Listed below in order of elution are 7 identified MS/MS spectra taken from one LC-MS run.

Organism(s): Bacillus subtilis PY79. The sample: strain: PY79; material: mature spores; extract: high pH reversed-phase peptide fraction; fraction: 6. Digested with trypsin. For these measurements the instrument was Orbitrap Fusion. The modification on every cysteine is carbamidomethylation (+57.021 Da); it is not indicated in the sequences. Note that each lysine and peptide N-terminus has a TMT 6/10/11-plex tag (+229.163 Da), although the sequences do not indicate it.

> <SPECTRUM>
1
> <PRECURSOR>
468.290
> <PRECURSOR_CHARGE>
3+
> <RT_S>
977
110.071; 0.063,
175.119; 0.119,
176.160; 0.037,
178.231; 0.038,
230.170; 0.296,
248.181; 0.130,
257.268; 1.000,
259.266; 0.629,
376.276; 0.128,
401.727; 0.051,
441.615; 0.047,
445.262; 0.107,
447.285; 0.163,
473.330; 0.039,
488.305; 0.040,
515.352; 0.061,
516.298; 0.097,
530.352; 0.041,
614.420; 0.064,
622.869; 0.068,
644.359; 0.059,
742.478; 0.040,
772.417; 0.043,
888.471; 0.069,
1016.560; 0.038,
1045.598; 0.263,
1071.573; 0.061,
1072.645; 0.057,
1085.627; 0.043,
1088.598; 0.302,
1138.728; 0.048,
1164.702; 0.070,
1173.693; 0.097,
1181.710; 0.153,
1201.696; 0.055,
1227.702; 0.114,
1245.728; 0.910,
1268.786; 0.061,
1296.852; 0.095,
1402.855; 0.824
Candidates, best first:
#1 TNAQQVRK - fairly high
Calculated mass: 1401.8458 Da
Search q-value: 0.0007
Precursor neutral mass: 1401.848 Da
Assigned peaks: 376.276 y1, 1072.645 y7, 445.262 b2, 516.298 b3, 644.359 b4, 772.417 b5, 515.352 y2-NH3, 614.420 y3-NH3, 742.478 y4-NH3, 488.305 a3, 1402.855 p, 230.170 whole tag

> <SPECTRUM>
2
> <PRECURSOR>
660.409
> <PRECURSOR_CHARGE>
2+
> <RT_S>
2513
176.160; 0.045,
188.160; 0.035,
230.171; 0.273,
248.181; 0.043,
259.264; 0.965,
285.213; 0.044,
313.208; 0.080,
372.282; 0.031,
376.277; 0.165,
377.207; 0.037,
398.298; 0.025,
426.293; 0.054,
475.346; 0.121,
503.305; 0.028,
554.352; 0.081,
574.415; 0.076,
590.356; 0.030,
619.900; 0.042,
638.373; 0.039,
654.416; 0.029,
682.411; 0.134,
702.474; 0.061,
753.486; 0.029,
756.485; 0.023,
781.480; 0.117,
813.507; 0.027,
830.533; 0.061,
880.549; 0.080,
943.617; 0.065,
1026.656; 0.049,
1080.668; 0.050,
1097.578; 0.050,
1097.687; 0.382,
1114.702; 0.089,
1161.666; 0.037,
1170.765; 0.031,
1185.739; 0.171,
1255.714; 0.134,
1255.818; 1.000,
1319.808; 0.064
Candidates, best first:
#1 M[Oxidation]LQQVVK - fairly high
Calculated mass: 1318.8048 Da
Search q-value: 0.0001
Precursor neutral mass: 1318.803 Da
Assigned peaks: 376.277 y1, 475.346 y2, 574.415 y3, 702.474 y4, 830.533 y5, 943.617 y6, 377.207 b1, 813.507 y5-NH3, 426.293 b2-CH4SO, 554.352 b3-CH4SO, 682.411 b4-CH4SO, 781.480 b5-CH4SO, 880.549 b6-CH4SO, 590.356 a3, 1319.808 p, 230.171 whole tag

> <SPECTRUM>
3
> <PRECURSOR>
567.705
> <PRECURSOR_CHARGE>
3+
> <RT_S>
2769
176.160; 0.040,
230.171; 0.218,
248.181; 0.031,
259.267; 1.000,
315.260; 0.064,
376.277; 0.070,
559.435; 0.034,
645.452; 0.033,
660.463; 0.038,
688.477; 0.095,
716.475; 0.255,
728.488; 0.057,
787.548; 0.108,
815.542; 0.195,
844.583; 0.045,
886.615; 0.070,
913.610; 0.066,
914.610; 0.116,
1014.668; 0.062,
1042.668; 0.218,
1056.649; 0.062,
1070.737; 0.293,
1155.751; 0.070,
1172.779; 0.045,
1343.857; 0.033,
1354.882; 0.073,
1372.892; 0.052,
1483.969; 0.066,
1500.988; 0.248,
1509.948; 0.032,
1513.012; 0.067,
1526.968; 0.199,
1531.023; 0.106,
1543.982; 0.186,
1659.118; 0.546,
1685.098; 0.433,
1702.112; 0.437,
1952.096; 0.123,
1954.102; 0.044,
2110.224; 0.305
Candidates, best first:
#1 KTVGPDIGVK - fairly high
Calculated mass: 1700.0805 Da
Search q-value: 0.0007
Precursor neutral mass: 1700.093 Da
Assigned peaks: 376.277 y1, 645.452 y4, 688.477 b2, 787.548 b3, 1056.649 b6, 559.435 a1, 230.171 whole tag

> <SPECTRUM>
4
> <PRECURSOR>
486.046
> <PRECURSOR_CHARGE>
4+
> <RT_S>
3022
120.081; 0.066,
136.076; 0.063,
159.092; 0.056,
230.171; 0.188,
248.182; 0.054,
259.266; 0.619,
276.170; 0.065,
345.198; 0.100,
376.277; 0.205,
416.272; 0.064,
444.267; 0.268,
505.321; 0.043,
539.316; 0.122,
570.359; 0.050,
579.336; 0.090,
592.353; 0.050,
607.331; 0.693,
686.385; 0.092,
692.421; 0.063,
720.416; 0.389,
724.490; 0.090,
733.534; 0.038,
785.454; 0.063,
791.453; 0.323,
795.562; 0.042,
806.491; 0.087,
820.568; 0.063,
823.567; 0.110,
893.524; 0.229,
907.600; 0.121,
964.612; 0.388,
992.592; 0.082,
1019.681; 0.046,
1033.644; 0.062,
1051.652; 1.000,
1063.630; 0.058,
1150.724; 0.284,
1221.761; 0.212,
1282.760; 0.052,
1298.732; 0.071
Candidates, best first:
#1 DVYIAVSGSSKK - high
Calculated mass: 1940.1551 Da
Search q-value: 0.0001
Precursor neutral mass: 1940.155 Da
Assigned peaks: 376.277 y1, 733.534 y2, 820.568 y3, 907.600 y4, 1051.652 y6, 1150.724 y7, 1221.761 y8, 345.198 b1, 444.267 b2, 607.331 b3, 720.416 b4, 791.453 b5, 1033.644 y6-H2O, 416.272 a2, 579.336 a3, 692.421 a4, 136.076 Imm-Y, 230.171 whole tag
Apparently also in the isolation window: TAHFVM[Oxidation]TGAWSEK (4+), giving 505.321 y2, 539.316 b3, 592.353 y3, 686.385 b4, 785.454 b5

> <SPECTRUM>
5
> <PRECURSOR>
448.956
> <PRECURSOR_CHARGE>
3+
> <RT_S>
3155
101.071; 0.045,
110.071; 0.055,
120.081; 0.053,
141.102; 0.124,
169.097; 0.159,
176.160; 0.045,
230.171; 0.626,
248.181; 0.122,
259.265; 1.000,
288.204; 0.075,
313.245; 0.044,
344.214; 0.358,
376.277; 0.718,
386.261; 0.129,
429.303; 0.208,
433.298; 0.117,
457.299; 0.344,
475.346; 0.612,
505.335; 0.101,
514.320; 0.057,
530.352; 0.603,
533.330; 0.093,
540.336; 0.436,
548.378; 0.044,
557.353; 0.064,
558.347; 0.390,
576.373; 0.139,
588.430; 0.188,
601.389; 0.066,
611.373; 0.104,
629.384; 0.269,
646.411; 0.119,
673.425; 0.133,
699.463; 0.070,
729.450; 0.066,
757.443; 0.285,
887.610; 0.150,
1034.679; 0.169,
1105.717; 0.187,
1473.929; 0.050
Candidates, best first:
#1 NITAQIVK - fairly high
Calculated mass: 1343.8542 Da
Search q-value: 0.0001
Precursor neutral mass: 1343.846 Da
Assigned peaks: 376.277 y1, 475.346 y2, 588.430 y3, 344.214 b1, 457.299 b2, 558.347 b3, 629.384 b4, 757.443 b5, 699.463 y4-NH3, 540.336 b3-H2O, 611.373 b4-H2O, 429.303 a2, 530.352 a3, 601.389 a4, 729.450 a5, 101.071 Imm-Q, 230.171 whole tag

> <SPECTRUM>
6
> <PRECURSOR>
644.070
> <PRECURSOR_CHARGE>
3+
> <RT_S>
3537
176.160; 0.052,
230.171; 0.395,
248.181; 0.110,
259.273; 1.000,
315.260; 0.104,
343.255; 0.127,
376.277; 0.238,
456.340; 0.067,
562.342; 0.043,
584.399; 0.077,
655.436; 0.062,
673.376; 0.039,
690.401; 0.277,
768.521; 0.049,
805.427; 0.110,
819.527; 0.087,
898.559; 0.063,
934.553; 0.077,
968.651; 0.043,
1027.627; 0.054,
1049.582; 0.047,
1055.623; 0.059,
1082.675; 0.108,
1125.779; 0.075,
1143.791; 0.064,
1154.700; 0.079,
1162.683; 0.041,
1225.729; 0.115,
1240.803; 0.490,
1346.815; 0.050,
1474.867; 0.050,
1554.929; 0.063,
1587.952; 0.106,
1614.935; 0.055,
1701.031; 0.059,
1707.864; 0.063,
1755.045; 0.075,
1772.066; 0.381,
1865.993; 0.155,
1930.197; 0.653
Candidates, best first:
#1 IIQALKDQADK - high
Calculated mass: 1929.1867 Da
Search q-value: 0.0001
Precursor neutral mass: 1929.188 Da
Assigned peaks: 376.277 y1, 562.342 y3, 690.401 y4, 805.427 y5, 1162.683 y6, 1346.815 y8, 1474.867 y9, 1587.952 y10, 343.255 b1, 456.340 b2, 584.399 b3, 655.436 b4, 768.521 b5, 1125.779 b6, 1240.803 b7, 1554.929 b10, 673.376 y4-NH3, 315.260 a1, 1930.197 p, 230.171 whole tag

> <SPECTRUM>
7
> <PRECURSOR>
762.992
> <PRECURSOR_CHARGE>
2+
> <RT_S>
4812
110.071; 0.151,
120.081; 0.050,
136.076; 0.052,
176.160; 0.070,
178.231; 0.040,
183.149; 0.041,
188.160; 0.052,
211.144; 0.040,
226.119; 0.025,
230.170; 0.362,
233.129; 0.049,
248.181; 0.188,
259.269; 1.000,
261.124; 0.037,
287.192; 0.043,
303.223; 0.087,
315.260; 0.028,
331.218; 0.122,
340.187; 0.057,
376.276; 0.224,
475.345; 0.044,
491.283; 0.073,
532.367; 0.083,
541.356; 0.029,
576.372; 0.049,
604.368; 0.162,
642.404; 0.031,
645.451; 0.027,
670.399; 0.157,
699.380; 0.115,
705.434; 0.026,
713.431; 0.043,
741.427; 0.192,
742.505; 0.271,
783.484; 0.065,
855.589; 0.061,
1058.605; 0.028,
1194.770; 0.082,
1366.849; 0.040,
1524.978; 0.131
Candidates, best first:
#1 TPLELPLGVK - high
Calculated mass: 1523.9693 Da
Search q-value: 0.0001
Precursor neutral mass: 1523.969 Da
Assigned peaks: 376.276 y1, 475.345 y2, 532.367 y3, 645.451 y4, 742.505 y5, 855.589 y6, 1194.770 y9, 331.218 b1, 541.356 b3, 670.399 b4, 783.484 b5, 303.223 a1, 642.404 a4, 1524.978 p, 340.187 PLE internal, 230.170 whole tag